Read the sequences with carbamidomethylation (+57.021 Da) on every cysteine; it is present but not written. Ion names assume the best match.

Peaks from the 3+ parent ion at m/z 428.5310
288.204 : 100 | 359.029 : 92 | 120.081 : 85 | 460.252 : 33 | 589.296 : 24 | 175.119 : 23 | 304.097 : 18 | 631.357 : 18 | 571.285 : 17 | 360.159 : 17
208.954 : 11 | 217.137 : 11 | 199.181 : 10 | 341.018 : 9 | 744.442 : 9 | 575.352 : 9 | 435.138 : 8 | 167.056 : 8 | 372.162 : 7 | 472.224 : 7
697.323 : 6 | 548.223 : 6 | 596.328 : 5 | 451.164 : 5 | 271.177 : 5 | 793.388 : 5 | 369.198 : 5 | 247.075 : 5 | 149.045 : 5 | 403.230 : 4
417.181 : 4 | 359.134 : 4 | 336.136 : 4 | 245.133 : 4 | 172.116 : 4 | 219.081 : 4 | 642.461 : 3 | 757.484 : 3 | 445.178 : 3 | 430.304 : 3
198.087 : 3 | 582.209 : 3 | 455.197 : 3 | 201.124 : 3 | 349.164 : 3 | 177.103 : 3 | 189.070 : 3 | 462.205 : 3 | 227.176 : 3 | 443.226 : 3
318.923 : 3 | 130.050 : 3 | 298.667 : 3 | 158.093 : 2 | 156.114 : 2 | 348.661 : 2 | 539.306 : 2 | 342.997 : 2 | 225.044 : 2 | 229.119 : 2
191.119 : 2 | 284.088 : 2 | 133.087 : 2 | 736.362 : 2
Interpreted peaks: 175.119 = y1+ +R, 288.204 = y2+ +I, 403.230 = y3+ +D, 460.252 = y4+ +G, 589.296 = y5+ +E, 736.362 = y6+ +F, 793.388 = y7+ +G, 245.133 = b2+ +MI, 360.159 = b3+ +D, 548.223 = b5+ +MG, 158.093 = y1-NH3+, 271.177 = y2-NH3+, 443.226 = y4-NH3+, 571.285 = y5-H2O+, 217.137 = a2+, 189.070 = int(MG), 201.124 = int(ID-CO), 219.081 = int(DM-CO), 229.119 = int(ID), 247.075 = int(DM), 304.097 = int(DMG), 336.136 = int(MGF), 417.181 = int(IDMG), 451.164 = int(DMGF), 120.081 = F immonium
Call: MIDMGFEGDIR (confidence 99%)
Mods: none
Error: +2.0 ppm
Backbone bonds with an ion: 9 of 10
Protein: Probable ATP-dependent RNA helicase DDX41 (DDX41, Q9UJV9)
Species: Homo sapiens
Neutral mass: 1282.571 Da
Residues the ladder does not order: M1-I2

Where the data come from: Species: Homo sapiens. The enzyme used for digestion was trypsin. Ions fragmented via HCD.